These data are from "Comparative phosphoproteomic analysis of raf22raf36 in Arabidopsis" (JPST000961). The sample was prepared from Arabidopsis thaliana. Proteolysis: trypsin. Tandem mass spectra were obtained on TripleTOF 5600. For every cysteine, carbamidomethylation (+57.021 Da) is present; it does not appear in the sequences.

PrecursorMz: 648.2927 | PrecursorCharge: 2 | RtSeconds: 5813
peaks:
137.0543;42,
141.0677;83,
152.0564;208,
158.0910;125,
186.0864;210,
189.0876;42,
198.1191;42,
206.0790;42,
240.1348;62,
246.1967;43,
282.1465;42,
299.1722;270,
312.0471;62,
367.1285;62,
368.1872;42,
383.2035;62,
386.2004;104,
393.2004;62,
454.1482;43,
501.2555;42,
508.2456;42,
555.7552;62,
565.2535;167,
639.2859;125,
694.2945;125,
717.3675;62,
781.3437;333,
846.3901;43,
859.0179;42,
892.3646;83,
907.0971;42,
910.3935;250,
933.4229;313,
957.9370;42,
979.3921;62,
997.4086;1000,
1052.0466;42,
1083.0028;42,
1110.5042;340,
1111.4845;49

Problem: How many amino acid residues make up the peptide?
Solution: It contains 12 residues.

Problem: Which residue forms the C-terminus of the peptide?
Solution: Residue: lysine (K).

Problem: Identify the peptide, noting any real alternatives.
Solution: NALSESEGDM[Oxidation]VK (0.99)

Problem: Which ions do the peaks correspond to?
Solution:
a2: 158.09
b2: 186.09
b3-NH3: 282.15
b3: 299.17
b4-H2O: 368.19
b4: 386.20
y4: 508.25
y10++: 555.76
prec-H2O++: 639.29
y6: 694.29
y7: 781.34
y8-CH4SO: 846.39
y8-H2O: 892.36
y8: 910.39
y9-CH4SO: 933.42
y9-H2O: 979.39
y9: 997.41
y10: 1110.50

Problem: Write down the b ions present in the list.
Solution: b2, b3 and b4.

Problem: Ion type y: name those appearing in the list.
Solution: y4, y6, y7, y8, y9 and y10.